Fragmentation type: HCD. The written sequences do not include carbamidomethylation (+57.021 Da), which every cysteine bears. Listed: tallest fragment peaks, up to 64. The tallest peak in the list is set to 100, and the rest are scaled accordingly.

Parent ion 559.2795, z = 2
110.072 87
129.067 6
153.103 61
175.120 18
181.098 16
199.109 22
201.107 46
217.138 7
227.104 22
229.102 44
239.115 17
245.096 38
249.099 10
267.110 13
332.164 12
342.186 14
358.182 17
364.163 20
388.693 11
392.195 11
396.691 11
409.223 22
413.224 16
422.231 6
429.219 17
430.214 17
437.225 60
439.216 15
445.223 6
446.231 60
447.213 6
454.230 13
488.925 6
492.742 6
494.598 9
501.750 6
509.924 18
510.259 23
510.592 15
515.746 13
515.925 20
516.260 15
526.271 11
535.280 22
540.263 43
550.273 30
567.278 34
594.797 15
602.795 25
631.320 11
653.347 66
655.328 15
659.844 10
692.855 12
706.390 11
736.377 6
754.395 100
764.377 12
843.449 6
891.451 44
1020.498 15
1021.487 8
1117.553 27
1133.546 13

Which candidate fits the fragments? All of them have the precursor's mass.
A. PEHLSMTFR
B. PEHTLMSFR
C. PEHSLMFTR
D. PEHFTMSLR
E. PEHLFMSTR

PEHTLMSFR, labeled B. The number of matched b and y ions is 7 for A, 10 for B, 7 for C, 7 for D and 7 for E.

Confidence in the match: 99%
Ions assigned:
110.072,imm(H)
175.120,y1
199.109,a2
227.104,b2
239.115,int. HT
249.099,int. EH-18
267.110,int. EH
332.164,int. LMS
364.163,b3
392.195,y3-17
409.223,y3
437.225,y7-18^2
446.231,y7^2
501.750,y8-18^2
540.263,y4
550.273,precursor-18^2
653.347,y5
754.395,y6
891.451,y7
1020.498,y8
1117.553,precursor